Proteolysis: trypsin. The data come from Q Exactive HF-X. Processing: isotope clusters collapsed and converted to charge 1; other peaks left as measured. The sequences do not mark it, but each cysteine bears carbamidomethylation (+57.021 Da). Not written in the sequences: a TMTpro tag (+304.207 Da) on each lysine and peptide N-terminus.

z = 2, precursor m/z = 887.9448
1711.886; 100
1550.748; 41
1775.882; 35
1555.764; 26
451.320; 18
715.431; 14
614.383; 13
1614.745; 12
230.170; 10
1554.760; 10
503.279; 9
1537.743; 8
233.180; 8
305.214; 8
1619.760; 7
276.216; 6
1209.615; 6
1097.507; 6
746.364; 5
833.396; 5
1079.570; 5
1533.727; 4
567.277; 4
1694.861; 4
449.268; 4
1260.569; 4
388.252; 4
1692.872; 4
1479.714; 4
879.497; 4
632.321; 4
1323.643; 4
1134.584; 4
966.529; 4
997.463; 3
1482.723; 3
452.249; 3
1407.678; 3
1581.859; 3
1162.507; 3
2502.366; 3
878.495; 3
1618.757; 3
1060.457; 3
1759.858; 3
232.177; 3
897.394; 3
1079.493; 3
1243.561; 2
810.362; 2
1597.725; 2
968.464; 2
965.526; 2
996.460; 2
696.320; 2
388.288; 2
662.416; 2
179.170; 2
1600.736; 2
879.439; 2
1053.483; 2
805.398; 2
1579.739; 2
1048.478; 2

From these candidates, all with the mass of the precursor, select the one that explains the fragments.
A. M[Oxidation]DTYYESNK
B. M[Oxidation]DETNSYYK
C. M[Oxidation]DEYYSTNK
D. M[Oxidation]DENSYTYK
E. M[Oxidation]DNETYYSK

D fits best.

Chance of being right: 99%
Matched peaks: 305.214 is whole tag, 451.320 is y1+, 452.249 is b1+, 503.279 is b2-CH4SO+, 567.277 is b2+, 614.383 is y2+, 632.321 is b3-CH4SO+, 696.320 is b3+, 715.431 is y3+, 746.364 is b4-CH4SO+, 810.362 is b4+, 833.396 is b5-CH4SO+, 878.495 is y4+, 879.439 is p-NH3++, 897.394 is b5+, 965.526 is y5+, 996.460 is b6-CH4SO+, 1060.457 is b6+, 1079.570 is y6+, 1097.507 is b7-CH4SO+, 1260.569 is b8-CH4SO+, 1323.643 is y8+